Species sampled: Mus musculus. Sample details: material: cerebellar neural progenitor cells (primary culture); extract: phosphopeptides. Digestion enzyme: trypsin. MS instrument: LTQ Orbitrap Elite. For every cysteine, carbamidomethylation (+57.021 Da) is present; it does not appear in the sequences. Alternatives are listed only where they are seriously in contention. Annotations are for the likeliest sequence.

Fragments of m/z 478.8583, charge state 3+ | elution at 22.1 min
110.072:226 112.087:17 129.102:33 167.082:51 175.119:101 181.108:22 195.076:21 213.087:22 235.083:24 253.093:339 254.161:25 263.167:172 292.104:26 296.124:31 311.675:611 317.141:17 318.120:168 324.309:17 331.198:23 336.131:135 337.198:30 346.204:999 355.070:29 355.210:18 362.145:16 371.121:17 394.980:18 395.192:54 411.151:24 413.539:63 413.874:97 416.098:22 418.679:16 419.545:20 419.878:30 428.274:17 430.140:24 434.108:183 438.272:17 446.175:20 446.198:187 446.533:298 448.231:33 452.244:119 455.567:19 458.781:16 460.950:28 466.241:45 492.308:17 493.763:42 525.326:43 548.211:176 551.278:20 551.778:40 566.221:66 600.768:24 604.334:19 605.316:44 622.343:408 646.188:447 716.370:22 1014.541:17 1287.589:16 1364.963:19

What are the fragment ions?
y6-H3PO4++ 346.204, b5 646.188, b2 253.093, precursor-H3PO4+++ 13C 446.533, immonium H 110.072, precursor-H3PO4+++ 446.198, b3 434.108, b5-H3PO4 548.211, y4++ 263.167, b3-H3PO4 336.131, y8-H3PO4++ 452.244, y1 175.119, y6++ 395.192, y4 525.326, int. PR 254.161, b2-H2O 235.083, int. PD 213.087, b3-H2O 416.098, immonium R-NH3 112.087, y3 428.274

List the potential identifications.
HDT(ph)PDPS(ph)PPRR (confidence 0.99)

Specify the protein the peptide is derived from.
BUD13 homolog (Bud13, Q8R149), residues 181 to 191.